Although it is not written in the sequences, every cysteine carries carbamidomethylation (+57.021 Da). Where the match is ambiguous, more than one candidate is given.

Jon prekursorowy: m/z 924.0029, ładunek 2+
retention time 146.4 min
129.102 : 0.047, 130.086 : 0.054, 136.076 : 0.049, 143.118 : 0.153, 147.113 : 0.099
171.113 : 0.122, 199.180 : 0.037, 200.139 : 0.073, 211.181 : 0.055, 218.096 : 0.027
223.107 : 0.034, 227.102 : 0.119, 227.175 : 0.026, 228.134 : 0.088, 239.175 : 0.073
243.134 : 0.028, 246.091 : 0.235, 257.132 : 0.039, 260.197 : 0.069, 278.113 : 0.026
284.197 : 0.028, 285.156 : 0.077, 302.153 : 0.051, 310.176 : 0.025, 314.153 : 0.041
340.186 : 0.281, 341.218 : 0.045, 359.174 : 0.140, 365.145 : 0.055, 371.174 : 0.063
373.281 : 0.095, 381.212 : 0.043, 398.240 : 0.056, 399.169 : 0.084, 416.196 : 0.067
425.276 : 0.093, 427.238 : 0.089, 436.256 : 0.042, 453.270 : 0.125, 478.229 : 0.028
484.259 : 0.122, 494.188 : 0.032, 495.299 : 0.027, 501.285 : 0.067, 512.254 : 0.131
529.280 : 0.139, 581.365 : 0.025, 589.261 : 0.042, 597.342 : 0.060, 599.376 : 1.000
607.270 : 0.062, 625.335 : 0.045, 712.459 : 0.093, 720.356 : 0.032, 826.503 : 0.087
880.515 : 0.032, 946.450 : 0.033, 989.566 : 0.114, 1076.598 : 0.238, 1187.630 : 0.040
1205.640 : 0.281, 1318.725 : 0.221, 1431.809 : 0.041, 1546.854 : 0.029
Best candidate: GIMNLLESYNIPELIK
Match probability: 99%
PTMs: none
Molecular formula: C84H139N19O25S
Mass error: +0.1 ppm
Backbone bonds with an ion: 13 of 15
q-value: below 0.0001
Protein match: Leucine rich pentatricopeptide repeat containing (lrpprc, A0A8C4NXJ6)
Organism: Dicentrarchus labrax
Observed mass: 1845.991 Da
Residues the ladder does not order: G1-I2, P12-E13
Peak labels:
- 129.10: y1-18
- 130.09: y1-17
- 136.08: Imm-Y
- 143.12: a2
- 147.11: y1
- 171.11: b2
- 199.18: internal LL-28
- 200.14: internal NL-28
- 218.10: internal MN-28
- 227.10: internal PE
- 227.18: internal LL
- 228.13: internal NL
- 243.13: internal LE
- 246.09: internal MN
- 260.20: y2
- 278.11: internal YN
- 302.15: b3
- 340.19: internal IPE
- 341.22: internal NLL
- 359.17: internal IMN
- 365.15: internal SYN
- 373.28: y3
- 399.17: b4-17
- 416.20: b4
- 453.27: internal IPEL
- 478.23: internal SYNI
- 494.19: internal ESYN
- 501.29: a5
- 512.25: b5-17
- 529.28: b5
- 581.37: y5-18
- 599.38: y5
- 625.34: b6-17
- 712.46: y6
- 826.50: y7
- 989.57: y8
- 1076.60: y9
- 1187.63: y10-18
- 1205.64: y10
- 1318.73: y11
- 1431.81: y12

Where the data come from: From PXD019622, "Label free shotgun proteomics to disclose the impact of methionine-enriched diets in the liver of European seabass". The specimen is from Dicentrarchus labrax. Recorded for this sample: material: liver; time: 85 days of feeding. Digestion protease: trypsin. MS instrument: Q Exactive.